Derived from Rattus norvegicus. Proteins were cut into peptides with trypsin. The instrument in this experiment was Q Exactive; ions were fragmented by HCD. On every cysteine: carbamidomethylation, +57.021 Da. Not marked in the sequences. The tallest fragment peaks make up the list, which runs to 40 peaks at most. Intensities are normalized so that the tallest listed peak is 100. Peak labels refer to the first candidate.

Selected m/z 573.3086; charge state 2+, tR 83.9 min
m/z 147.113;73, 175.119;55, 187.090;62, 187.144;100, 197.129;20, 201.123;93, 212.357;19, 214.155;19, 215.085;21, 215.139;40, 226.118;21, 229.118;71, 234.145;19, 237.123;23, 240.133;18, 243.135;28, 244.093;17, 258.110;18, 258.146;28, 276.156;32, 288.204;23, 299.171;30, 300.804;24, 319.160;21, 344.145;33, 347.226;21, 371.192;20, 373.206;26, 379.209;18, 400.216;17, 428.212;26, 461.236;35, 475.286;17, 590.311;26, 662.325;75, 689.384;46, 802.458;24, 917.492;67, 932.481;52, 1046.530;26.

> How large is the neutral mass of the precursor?
Taking the proton mass 1.00728 off the m/z and then multiplying by 2 gives 1144.603 Da.

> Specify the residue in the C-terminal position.
K, lysine.

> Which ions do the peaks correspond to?
147.11 y1, 234.15 y2, 347.23 y3, 475.29 y4, 590.31 y5, 689.38 y6, 802.46 y7, 917.49 y8, 1046.53 y9, 229.12 b2, 344.15 b3, 201.12 a2

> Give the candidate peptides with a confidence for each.
VEDLVDQLSK - 0.99

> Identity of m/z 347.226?
The peak at m/z 347.226 belongs to y3, i.e. the last 3 residues (LSK), charge 1+.

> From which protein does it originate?
Thyroid hormone receptor interactor 11 (Trip11, A0A8I5ZKA2), residues 548 to 557 (other genes whose proteins hold it: 1).

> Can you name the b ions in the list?
b2 and b3.